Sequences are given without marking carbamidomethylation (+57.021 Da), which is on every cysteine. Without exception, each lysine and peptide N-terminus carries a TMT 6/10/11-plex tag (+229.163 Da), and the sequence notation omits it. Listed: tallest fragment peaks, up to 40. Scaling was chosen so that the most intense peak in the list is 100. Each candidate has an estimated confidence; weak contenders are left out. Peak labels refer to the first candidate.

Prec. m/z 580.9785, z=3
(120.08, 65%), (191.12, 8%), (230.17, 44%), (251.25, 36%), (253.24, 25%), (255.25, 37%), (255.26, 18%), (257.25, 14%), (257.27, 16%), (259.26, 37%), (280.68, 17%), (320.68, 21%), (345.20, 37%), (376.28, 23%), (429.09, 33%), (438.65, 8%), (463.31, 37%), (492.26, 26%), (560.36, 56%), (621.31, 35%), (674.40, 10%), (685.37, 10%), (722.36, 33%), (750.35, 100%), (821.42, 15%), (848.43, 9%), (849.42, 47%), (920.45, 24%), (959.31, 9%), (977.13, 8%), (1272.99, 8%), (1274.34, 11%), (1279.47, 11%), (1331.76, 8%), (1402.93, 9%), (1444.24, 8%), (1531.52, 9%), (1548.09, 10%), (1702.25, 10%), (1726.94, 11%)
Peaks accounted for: 376.28: y1+ +K, 463.31: y2+ +S, 560.36: y3+ +P, 280.68: y3++, 674.40: y4+ +N, 345.20: b1+ +N[+0.9840], 492.26: b2+ +F, 621.31: b3+ +E, 750.35: b4+ +E, 849.42: b5+ +V, 920.45: b6+ +A, 722.36: a4+, 821.42: a5+, 120.08: immonium F, 230.17: intact tag
Peptide call: N[+0.9840]FEEVAFNPSK
Match confidence: confident, 99%
Mods: deamidation on N1; Molecular formula: C74[13C]8H123N15[15N]2O24; Calculated monoisotopic mass: 1739.9136 Da; Error: +0.0 ppm; Bond coverage: 10 of 10; Stretches of unproven order: none

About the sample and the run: Sample species: Cyprinodon variegatus. Proteolysis: trypsin. Instrument | LTQ Orbitrap Elite.